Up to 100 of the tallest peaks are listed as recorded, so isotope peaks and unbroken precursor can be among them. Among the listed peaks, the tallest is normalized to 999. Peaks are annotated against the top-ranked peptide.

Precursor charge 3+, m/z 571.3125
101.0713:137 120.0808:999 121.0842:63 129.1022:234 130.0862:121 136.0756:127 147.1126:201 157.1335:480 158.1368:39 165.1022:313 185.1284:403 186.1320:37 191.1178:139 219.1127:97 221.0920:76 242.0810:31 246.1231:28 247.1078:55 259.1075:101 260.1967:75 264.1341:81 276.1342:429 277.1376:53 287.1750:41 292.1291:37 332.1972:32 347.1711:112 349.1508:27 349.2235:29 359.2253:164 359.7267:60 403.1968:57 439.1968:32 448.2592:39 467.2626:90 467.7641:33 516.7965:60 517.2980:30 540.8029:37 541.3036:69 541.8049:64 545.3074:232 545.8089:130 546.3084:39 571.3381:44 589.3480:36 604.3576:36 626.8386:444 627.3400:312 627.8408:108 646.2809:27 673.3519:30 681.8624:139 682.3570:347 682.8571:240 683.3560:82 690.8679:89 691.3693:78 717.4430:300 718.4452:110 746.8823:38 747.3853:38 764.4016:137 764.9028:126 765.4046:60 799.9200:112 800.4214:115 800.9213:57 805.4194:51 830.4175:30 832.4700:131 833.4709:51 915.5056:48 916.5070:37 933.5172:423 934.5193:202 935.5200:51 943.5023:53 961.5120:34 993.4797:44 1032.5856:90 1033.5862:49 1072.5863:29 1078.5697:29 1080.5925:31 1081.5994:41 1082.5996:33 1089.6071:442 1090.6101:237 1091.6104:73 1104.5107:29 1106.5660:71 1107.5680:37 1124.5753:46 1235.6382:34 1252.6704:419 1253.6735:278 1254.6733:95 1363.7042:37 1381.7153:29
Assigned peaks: 101.0713 immonium Q, 120.0808 immonium F, 121.0842 immonium F 13C, 129.1022 y1-H2O, 130.0862 y1-NH3, 136.0756 immonium Y, 147.1126 y1, 157.1335 a2, 158.1368 a2 13C, 185.1284 b2, 186.1320 b2 13C, 191.1178 AF-CO internal, 219.1127 AF internal, 221.0920 YG internal, 260.1967 y2, 264.1341 QY-CO internal, 276.1342 FQ internal, 277.1376 FQ internal 13C, 292.1291 QY internal, 332.1972 b3, 347.1711 AFQ internal, 349.1508 QYG internal, 359.2253 y6^2, 359.7267 y6^2 13C, 439.1968 FQY internal, 448.2592 y4, 467.2626 y8^2, 467.7641 y8^2 13C, 516.7965 y9^2, 517.2980 y9^2 13C, 545.3074 y10^2, 545.8089 y10^2 13C, 546.3084 y10^2 13C2, 604.3576 y5, 626.8386 y11^2, 627.3400 y11^2 13C, 627.8408 y11^2 13C2, 681.8624 y12-H2O^2, 682.3570 y12-NH3^2, 682.8571 y12-NH3^2 13C, 683.3560 y12-NH3^2 13C2, 690.8679 y12^2, 691.3693 y12^2 13C, 717.4430 y6, 718.4452 y6 13C, 764.4016 y13^2, 764.9028 y13^2 13C, 765.4046 y13^2 13C2, 799.9200 y14^2, 800.4214 y14^2 13C, 800.9213 y14^2 13C2, 832.4700 y7, 833.4709 y7 13C, 915.5056 y8-H2O, 916.5070 y8-H2O 13C, 933.5172 y8, 934.5193 y8 13C, 935.5200 y8 13C2, 1032.5856 y9, 1033.5862 y9 13C, 1072.5863 y10-NH3, 1089.6071 y10, 1090.6101 y10 13C, 1091.6104 y10 13C2, 1235.6382 y11-NH3, 1252.6704 y11, 1253.6735 y11 13C, 1254.6733 y11 13C2, 1363.7042 y12-NH3
Peptide call: IAFQYGVTDLRGMLK (confident)
Molecular formula: C78H126N20O21S; Theoretical neutral mass: 1710.9127 Da; Precursor mass error: +1.7 ppm; Explained intensity: 87%; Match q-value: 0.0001; Organism: Homo sapiens; Precursor neutral mass: 1710.916 Da; Order taken from the database: G12-M13

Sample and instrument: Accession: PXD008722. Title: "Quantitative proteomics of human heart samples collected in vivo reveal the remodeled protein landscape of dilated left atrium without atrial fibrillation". The sample is from Homo sapiens. Recorded for this sample: material: right atrium biopsy; clinical group: mitral valve regurgitation; fraction: 6. Peptides were generated by digestion with trypsin. How were the spectra acquired? On Q Exactive, using HCD.